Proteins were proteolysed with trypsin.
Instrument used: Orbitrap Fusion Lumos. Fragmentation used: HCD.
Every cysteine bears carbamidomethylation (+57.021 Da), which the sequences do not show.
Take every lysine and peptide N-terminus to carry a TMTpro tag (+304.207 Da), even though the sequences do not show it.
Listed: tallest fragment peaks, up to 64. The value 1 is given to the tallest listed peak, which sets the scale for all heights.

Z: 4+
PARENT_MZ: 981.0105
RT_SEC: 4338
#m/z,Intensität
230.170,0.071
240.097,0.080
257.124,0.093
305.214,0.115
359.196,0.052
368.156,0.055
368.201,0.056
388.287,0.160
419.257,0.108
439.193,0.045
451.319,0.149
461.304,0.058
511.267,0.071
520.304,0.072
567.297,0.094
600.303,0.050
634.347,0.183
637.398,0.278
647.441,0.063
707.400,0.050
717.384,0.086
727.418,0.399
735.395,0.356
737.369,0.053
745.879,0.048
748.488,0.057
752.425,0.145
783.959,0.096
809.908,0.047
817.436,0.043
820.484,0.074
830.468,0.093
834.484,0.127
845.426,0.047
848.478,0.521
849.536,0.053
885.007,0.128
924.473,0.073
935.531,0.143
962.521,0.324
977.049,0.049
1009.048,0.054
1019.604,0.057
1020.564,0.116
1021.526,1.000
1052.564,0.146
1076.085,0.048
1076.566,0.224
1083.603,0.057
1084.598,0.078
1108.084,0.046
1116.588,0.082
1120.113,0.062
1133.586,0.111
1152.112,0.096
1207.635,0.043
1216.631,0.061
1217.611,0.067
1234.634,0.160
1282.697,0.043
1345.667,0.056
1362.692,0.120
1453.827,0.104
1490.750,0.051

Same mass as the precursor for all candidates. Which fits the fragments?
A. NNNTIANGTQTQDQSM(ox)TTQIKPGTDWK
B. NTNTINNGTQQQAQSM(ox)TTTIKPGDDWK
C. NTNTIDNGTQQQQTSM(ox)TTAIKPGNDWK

B

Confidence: almost certain, 99%
Annotated peaks: internal QQ (257.124); whole tag (305.214); y3-NH3^2 (368.201); b1 (419.257); y1 (451.319); y6^2 (511.267); b2 (520.304); b3 (634.347); y2 (637.398); internal TIK (647.441); a4 (707.400); b4-H2O (717.384); y7^2 (727.418); b4 (735.395); internal TTIK (748.488); y3 (752.425); y8^2 (783.959); a5 (820.484); b5-H2O (830.468); y9^2 (834.484); b5 (848.478); y10^2 (885.007); y5 (924.473); y11^2 (935.531); b6 (962.521); y12-CH4SO^2 (977.049); y12^2 (1009.048); y13-CH4SO^2 (1020.564); y6 (1021.526); y13^2 (1052.564); b7 (1076.566); y14-CH4SO^2 (1084.598); y14-NH3^2 (1108.084); y14^2 (1116.588); y15-CH4SO^2 (1120.113); b8 (1133.586); y15^2 (1152.112); y16-NH3^2 (1207.635); b9-H2O (1216.631); b9-NH3 (1217.611); b9 (1234.634); b10-NH3 (1345.667); b10 (1362.692); y7 (1453.827); b11 (1490.750)